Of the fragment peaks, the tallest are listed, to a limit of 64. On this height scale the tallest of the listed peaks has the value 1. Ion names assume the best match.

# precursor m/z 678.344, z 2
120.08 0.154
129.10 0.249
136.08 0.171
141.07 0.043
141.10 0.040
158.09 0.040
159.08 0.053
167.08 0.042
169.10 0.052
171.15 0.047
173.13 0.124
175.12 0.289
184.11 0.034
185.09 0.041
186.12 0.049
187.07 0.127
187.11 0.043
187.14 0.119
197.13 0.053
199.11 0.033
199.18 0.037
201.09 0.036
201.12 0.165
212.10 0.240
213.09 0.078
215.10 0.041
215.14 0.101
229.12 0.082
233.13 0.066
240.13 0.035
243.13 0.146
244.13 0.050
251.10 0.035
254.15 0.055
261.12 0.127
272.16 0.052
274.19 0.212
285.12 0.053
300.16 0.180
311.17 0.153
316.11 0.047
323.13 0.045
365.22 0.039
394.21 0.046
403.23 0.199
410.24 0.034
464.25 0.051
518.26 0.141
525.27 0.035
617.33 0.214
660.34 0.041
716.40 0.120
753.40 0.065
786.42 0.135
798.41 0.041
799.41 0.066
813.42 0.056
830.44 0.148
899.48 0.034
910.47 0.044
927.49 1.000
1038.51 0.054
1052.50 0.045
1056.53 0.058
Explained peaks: 158.09 y1-17 | 159.08 a2 | 175.12 y1 | 184.11 int PN-28 | 187.07 b2 | 187.11 int VD-28 | 201.12 int DL-28 | 212.10 int PN | 215.10 int VD | 215.14 int LE-28 | 229.12 int DL | 243.13 int LE | 272.16 a3 | 274.19 y2 | 300.16 b3 | 311.17 int PNV | 403.23 y3 | 410.24 int PNVV | 464.25 y8(2+) | 518.26 y4 | 525.27 int PNVVD | 617.33 y5 | 716.40 y6 | 813.42 y7-17 | 830.44 y7 | 910.47 y8-17 | 927.49 y8 | 1038.51 y9-18 | 1056.53 y9
Ranked matches:
- ADLEPNVVDEVR (confident)
Share of listed intensity explained: 63%
Bond coverage: 10 of 11
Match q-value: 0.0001
Precursor neutral mass: 1354.673 Da
Cleavage: one end was not made by the enzyme
Order taken from the database: A1-D2

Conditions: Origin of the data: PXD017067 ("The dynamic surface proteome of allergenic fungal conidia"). Conditions of this sample: organism: Alternaria alternata; material: resting conidia. Proteins were proteolysed with trypsin. Mass spectrometer: Q Exactive.